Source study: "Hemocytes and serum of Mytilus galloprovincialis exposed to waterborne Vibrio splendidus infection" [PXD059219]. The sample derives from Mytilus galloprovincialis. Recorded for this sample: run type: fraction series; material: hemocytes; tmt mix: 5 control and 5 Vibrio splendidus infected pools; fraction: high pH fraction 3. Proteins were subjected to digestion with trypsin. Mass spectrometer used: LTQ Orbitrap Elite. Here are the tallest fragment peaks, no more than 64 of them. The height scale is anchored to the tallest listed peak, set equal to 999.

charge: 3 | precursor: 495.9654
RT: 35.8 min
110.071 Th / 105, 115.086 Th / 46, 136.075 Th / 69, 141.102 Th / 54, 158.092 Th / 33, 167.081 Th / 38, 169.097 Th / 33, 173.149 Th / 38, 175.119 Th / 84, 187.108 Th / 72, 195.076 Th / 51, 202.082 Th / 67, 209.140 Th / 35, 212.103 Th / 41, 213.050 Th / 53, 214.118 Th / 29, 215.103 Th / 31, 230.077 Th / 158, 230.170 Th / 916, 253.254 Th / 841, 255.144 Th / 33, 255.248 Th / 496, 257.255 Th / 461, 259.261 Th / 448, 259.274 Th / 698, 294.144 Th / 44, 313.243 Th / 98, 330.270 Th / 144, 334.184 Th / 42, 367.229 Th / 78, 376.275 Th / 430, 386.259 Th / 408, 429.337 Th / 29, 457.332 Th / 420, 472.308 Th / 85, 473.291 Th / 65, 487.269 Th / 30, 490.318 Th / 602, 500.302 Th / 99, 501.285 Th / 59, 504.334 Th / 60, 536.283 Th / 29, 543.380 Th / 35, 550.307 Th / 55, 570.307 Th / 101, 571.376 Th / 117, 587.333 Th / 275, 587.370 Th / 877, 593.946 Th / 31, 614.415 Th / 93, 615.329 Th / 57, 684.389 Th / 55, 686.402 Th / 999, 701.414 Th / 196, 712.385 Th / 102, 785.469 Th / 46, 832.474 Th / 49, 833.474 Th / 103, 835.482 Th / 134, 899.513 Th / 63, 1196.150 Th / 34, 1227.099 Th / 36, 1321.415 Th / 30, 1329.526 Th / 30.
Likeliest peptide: VK(+229.16)NDVNPNK(+229.16)
Match confidence: 99%
Competing matches: none found
Molecular formula: C59[13C]8H114N16[15N]2O19 | Backbone bonds with an ion: 7 of 8 | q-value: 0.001 | Source protein: Calponin-homology (CH) domain-containing protein (MGAL_10B092334B, A0A8B6CEG0) | Organism: Mytilus galloprovincialis | Measured neutral mass: 1484.874 Da | Stretches of unproven order: V1-K2
Assigned peaks: 230.170 [intact tag], 376.275 [y1], 429.337 [a2], 457.332 [b2], 472.308 [y2-18], 473.291 [y2-17], 490.318 [y2], 543.380 [a3], 571.376 [b3], 587.333 [int(K(+229.16)ND)], 587.370 [y3], 684.389 [y4-17], 686.402 [b4], 701.414 [y4], 785.469 [b5], 899.513 [b6]